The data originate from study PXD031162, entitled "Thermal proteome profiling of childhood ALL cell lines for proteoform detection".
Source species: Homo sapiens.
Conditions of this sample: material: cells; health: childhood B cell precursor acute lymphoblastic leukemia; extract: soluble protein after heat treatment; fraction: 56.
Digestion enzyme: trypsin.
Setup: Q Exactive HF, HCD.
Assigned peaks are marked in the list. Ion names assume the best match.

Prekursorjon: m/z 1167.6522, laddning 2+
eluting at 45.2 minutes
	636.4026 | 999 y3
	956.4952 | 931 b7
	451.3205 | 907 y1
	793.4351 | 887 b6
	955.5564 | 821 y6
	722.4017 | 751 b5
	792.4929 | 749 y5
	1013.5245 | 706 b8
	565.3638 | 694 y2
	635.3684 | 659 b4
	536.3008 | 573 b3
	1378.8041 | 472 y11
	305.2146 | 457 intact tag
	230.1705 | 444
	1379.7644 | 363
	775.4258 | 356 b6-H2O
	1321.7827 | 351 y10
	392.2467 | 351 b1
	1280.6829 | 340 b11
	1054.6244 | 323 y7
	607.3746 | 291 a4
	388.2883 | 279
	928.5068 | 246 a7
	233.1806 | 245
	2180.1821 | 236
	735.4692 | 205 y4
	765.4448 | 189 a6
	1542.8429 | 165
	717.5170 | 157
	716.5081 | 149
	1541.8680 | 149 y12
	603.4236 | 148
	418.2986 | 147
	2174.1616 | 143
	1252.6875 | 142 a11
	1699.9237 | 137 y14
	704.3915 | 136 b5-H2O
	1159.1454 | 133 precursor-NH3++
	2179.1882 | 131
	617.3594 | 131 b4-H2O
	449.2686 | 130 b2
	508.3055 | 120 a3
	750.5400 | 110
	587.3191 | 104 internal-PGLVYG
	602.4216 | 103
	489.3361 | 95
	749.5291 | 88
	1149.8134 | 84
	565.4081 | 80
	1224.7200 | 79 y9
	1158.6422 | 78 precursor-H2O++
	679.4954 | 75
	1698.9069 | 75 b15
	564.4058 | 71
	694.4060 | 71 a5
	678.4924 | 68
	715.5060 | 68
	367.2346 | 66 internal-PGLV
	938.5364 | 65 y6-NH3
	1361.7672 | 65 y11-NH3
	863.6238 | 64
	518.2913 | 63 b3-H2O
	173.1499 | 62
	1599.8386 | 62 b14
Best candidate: (tmtpro)-SGSVSAYGPGLVYGVANK(tmtpro)
Reliability: almost certain
Molecular formula: C93[13C]14H170N22[15N]4O31; Monoisotopic mass: 2333.2876 Da; Intensity explained: 80%; Bond coverage: 16 of 17; Taxon: Homo sapiens; Cleavage: one end was not made by the enzyme